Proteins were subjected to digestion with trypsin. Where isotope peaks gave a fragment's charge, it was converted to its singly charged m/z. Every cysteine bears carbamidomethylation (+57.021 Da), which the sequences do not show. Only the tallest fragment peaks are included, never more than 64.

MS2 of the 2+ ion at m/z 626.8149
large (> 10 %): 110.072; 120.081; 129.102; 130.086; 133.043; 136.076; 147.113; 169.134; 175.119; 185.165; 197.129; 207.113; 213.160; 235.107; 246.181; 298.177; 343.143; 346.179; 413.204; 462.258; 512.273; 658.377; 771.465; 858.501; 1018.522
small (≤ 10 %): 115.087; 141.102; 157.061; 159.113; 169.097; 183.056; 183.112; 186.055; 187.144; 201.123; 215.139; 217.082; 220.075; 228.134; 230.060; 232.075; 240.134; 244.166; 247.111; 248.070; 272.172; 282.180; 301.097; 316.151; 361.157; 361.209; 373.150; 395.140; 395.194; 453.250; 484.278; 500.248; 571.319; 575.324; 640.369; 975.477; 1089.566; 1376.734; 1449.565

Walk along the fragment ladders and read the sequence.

The 2+ precursor ion, m/z 626.8149, has neutral mass 1251.615 Da.

y ladder from the C-terminus, baseline water + proton = 19.018:
y1 147.113: +128.095 = K
y2 246.181: +99.068 = V
y3 361.209: +115.028 = D
y4 462.258: +101.049 = T
y6 658.377: +196.119 = a gap that may be P + V (this step gives no order)
y7 771.465: +113.088 = L/I
y8 858.501: +87.036 = S
y9 1018.522: +160.021 = C(+57.02)
y10 1089.566: +71.044 = A
From the last y ion to the whole peptide (MH+): 163.06 = Y

In the b series, reading runs from the N-terminus and begins at a proton (1.007):
b2 235.107: +234.100 = a gap that may be A + Y, or F + S, or H + P (this step gives no order)
b3 395.140: +160.033 = C(+57.02)

Reading, N- to C-terminus: YACSL{196.119}TDVK (unresolved stretches are given as masses). Each L may be isoleucine.

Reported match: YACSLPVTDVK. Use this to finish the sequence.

Gap 196.119 -> PV (196.121)
The whole peptide comes to 1251.617 Da, against 1251.615 measured.

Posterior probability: 99%
Fragment annotation: 129.102 y1-H2O+, 130.086 y1-NH3+, 133.043 imm(C(cam)), 136.076 imm(Y), 147.113 y1+, 169.134 internal PV-CO, 183.112 internal SL-H2O, 197.129 internal PV, 201.123 internal SL, 207.113 a2+, 217.082 internal TD, 220.075 internal CS-CO, 230.060 internal CS-H2O, 232.075 internal AC, 235.107 b2+, 246.181 y2+, 248.070 internal CS, 298.177 internal SLP, 316.151 internal VTD, 343.143 internal CSL-H2O, 361.157 internal CSL, 361.209 y3+, 395.140 b3+, 413.204 internal PVTD, 462.258 y4+, 512.273 internal PVTDV, 640.369 y6-H2O+, 658.377 y6+, 771.465 y7+, 858.501 y8+, 1018.522 y9+, 1089.566 y10+